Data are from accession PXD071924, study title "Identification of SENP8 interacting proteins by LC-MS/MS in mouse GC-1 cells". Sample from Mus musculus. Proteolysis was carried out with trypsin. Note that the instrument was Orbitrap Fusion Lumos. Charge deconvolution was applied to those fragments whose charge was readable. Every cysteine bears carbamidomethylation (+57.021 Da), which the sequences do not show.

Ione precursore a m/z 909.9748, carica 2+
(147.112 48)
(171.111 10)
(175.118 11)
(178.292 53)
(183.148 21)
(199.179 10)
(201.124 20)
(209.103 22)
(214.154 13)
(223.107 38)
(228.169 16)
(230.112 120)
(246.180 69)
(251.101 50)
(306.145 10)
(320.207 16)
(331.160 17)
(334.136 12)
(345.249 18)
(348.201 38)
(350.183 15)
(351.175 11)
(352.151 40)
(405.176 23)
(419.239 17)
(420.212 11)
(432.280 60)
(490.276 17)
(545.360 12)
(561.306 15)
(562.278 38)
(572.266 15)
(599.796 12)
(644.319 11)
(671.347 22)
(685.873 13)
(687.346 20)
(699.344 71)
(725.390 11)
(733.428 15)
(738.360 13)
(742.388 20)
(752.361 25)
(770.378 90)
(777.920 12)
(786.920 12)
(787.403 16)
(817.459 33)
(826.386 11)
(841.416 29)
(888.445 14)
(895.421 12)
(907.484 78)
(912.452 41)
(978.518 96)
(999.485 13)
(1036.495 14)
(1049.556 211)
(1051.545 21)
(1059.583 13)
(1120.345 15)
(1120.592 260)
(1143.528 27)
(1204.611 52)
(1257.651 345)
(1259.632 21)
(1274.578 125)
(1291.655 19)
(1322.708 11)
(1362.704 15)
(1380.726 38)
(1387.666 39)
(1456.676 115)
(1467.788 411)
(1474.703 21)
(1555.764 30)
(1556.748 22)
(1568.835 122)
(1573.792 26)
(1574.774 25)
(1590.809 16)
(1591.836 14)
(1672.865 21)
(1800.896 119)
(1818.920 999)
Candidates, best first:
1) SYTPLHAAASSGMISVVK, 0.99
Bonds covered: 16 of 17; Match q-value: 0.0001; Protein match: Serine/threonine-protein phosphatase 6 regulatory ankyrin repeat subunit A (Ankrd28, Q505D1); Protein positions: 206-223; Order not shown by the fragments: S1-Y2
Assignments:
* 147.11 = y1+
* 201.12 = int IS
* 209.10 = int HA
* 223.11 = a2+
* 228.17 = y2-H2O+
* 230.11 = int AAS
* 246.18 = y2+
* 251.10 = b2+
* 334.14 = b3-H2O+
* 345.25 = y3+
* 348.20 = int PLH
* 351.18 = int HAAA
* 352.15 = b3+
* 419.24 = int PLHA
* 432.28 = y4+
* 490.28 = int PLHAA
* 545.36 = y5+
* 562.28 = b5+
* 572.27 = b12++
* 671.35 = a6+
* 685.87 = y14++
* 699.34 = b6+
* 725.39 = y15-H2O++
* 733.43 = y7+
* 742.39 = a7+
* 752.36 = b7-H2O+
* 770.38 = b7+
* 841.42 = b8+
* 907.48 = y9+
* 912.45 = b9+
* 978.52 = y10+
* 999.49 = b10+
* 1049.56 = y11+
* 1120.59 = y12+
* 1143.53 = b12+
* 1257.65 = y13+
* 1274.58 = b13+
* 1387.67 = b14+
* 1456.68 = b15-H2O+
* 1467.79 = y15+
* 1474.70 = b15+
* 1555.76 = b16-H2O+
* 1568.84 = y16+
* 1573.79 = b16+